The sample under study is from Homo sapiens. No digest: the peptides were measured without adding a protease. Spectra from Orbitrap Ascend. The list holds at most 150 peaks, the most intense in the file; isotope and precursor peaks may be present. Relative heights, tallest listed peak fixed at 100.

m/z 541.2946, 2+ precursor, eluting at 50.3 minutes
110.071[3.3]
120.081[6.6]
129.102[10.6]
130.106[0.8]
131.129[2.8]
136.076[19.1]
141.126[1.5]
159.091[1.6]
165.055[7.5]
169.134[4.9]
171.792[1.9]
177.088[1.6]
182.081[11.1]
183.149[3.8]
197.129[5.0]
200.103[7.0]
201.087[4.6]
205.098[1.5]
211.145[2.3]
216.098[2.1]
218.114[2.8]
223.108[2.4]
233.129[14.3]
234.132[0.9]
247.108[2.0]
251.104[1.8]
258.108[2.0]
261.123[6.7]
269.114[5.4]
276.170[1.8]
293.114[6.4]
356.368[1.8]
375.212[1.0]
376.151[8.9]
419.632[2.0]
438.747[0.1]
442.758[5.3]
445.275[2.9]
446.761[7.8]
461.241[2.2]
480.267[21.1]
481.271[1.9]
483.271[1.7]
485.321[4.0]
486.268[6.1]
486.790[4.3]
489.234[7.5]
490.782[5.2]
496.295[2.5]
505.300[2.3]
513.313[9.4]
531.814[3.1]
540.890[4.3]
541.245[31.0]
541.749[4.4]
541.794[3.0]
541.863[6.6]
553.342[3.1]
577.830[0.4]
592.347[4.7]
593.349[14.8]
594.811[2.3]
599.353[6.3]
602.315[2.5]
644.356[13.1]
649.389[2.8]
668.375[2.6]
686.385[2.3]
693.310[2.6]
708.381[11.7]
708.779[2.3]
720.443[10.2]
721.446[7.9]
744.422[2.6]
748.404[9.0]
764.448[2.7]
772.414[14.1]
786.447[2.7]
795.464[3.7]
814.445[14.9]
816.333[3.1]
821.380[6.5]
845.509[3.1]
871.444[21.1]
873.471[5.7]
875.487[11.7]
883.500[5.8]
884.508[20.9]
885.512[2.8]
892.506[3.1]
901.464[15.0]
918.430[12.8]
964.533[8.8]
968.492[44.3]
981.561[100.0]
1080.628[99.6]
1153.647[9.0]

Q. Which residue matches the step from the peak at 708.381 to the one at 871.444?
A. The step is 163.063; tyrosine (Y) has residue mass 163.063 and matches it.

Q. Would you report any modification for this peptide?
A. No, nothing to report.

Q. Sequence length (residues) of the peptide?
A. 9 residues.

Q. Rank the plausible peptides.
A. LPYDIPHRA (0.99)

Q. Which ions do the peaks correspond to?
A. {"110.071": "imm H", "136.076": "imm Y", "183.149": "a2", "211.145": "b2", "376.151": "int PYD", "461.241": "a4", "480.267": "y4", "481.271": "y4 iso1", "489.234": "b4", "593.349": "y5", "602.315": "b5", "708.381": "y6", "871.444": "y7", "968.492": "y8"}
Probably mixed in: VPYKFKVQA (2+, m/z 540.32): b2 197.129, y2 218.114, y4 445.275, y5 592.347, y6 720.443, y7 883.500